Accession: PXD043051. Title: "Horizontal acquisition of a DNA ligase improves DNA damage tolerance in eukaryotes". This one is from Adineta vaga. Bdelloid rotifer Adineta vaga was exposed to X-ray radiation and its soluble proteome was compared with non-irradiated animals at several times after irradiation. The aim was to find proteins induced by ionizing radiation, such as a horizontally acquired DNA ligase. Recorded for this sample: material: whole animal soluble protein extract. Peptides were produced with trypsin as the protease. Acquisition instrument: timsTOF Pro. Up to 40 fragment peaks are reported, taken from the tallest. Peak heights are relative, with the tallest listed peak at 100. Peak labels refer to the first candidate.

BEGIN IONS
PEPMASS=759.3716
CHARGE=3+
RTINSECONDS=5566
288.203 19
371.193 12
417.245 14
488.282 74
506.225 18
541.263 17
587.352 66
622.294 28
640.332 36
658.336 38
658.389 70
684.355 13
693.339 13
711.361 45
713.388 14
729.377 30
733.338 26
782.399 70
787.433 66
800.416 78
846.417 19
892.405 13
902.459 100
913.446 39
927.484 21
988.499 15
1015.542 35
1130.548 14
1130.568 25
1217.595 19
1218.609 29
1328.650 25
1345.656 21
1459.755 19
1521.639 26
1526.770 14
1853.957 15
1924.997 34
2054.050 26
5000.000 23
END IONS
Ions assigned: 371.193 b3; 658.336 b6; 729.377 b7; 800.416 b8; 1130.548 b11; 1328.650 y12-NH3; 541.263 b5-H2O; 640.332 b6-H2O; 711.361 b7-H2O; 782.399 b8-H2O; 913.446 b9-H2O
Sequence: QLESTVAAMQADLDEAITELK
Match probability: 90%
Mods: none; Theoretical neutral mass: 2275.1253 Da; Bonds covered: 5 of 20; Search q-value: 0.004